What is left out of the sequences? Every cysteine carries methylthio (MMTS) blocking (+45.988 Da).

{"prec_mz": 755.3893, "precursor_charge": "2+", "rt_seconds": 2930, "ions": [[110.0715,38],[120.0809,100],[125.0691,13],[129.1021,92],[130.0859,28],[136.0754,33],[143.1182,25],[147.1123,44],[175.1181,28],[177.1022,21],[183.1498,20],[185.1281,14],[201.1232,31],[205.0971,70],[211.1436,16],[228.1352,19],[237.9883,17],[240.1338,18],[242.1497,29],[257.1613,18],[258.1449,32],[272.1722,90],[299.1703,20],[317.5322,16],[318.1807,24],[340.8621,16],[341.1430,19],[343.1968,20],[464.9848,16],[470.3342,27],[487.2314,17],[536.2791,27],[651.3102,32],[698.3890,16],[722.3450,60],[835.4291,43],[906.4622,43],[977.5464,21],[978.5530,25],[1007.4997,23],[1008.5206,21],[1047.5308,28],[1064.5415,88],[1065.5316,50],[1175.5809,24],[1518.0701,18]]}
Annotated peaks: immonium F 120.0809, y1-H2O 129.1021, y1-NH3 130.0859, y1 147.1123, a2 177.1022, internal-AL 185.1281, b2 205.0971, internal-IQ 242.1497, y2-H2O 257.1613, y2-NH3 258.1449, internal-GIQ 299.1703, b3 318.1807, internal-GTAL 343.1968, y4 536.2791, y5 651.3102, y6 722.3450, y7 835.4291, y8 906.4622, y9 1007.4997, y10 1064.5415, y11-NH3 1175.5809
Rank 1: FGIQGTALADNFQK
Confidence in the match: 99%
Modifications: none; Molecular formula: C68H104N18O21; Calculated monoisotopic mass: 1508.7623 Da; Precursor mass error: +1.1 ppm; Matched intensity: 57%; Backbone bonds with an ion: 10 of 13; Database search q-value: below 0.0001; Protein: Proteasome subunit beta (LOC103513094, A0A1S3D7T1); Position in protein: 28-41; Neutral mass: 1508.764 Da; Residues whose order the peaks leave open: F1-G2, N11-Q13

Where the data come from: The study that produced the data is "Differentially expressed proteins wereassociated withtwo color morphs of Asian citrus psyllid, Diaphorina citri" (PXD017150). Taxonomy: Diaphorina citri. Whole psyllids cryoground, TCA/acetone precipitation, urea/TEAB resuspension, DTT reduction, MMTS alkylation, trypsin digestion, MCX SPE cleanup; LC-MS/MS on a Q Exactive. Digestion protease: trypsin. These spectra were measured on Q Exactive.